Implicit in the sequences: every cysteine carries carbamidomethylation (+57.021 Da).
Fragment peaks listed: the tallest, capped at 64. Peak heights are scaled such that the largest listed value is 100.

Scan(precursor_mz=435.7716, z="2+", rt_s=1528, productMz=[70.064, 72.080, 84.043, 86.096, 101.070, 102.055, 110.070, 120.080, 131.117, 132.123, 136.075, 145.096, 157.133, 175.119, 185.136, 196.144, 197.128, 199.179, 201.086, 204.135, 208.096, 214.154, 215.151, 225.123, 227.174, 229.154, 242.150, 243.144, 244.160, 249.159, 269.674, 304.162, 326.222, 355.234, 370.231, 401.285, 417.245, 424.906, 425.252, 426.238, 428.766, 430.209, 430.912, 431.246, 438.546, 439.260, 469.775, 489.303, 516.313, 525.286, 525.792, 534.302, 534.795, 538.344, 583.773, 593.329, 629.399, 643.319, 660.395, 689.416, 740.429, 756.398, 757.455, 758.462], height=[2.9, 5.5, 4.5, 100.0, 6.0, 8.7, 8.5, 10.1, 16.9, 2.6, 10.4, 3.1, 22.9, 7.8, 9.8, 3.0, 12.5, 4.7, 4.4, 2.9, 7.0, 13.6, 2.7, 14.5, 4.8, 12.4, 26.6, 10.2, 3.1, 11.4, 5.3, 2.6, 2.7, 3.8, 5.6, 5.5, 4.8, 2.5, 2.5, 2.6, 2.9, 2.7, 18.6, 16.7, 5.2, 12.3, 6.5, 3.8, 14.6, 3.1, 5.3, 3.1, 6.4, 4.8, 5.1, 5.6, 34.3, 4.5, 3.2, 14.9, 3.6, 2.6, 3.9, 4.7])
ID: QLLVLER
Certainty: medium, 80%
Other candidates: LQLVLER (very low, 10%)
Neutral mass: 869.529 Da
Ion assignments (best match):
72.080 imm. V
86.096 imm. L/I
101.070 a1
102.055 imm. E
175.119 y1
199.179 int LL-28
214.154 a2
225.123 b2-17
227.174 int LL
242.150 b2
304.162 y2
355.234 b3
417.245 y3
516.313 y4
629.399 y5

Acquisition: The sample under study is from Pseudomonas taiwanensis. Sample details: strain: VLB120; material: cells. Enzyme: trypsin. Which instrument? 6550 iFunnel Q-TOF LC/MS.